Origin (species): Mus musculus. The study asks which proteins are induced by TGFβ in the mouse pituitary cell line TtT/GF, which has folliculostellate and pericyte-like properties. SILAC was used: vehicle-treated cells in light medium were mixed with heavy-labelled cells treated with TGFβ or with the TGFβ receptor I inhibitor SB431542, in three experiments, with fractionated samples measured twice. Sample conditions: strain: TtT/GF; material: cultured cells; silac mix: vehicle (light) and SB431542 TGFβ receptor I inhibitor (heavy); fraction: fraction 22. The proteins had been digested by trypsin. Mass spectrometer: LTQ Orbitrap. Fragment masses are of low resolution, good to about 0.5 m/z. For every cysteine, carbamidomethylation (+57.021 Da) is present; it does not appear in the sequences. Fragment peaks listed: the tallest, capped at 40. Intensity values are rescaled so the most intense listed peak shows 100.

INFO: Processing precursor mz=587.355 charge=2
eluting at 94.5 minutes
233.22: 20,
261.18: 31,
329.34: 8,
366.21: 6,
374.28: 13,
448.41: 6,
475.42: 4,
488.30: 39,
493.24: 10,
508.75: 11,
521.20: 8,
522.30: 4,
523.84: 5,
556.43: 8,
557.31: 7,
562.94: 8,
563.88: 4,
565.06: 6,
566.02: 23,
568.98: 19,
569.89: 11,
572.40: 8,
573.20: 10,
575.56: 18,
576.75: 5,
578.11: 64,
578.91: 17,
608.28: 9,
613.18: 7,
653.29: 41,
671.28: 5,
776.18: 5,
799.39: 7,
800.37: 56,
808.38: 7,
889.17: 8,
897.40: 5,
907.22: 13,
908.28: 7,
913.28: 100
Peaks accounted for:
a_2+	233.22
b_2+	261.18
y_3+	366.21
b_3+	374.28
a_4+	493.24
b_4+	521.20
prec-H2O++	578.11
b_5+	608.28
y_6+	653.29
y_7+	800.37
b_7+	808.38
b_8+	907.22
b_8+ iso1	908.28
y_8+	913.28
Proposed peptides:
1) FLLFSSLVNK[Label:13C(6)] [0.99]
PTMs: a heavy SILAC label on K10; Formula: C51[13C]6H90N12O14; Backbone bonds with an ion: 6 of 9; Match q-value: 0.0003; Species: Mus musculus; Stretches of unproven order: F1-L2, S6-L7, N9-K10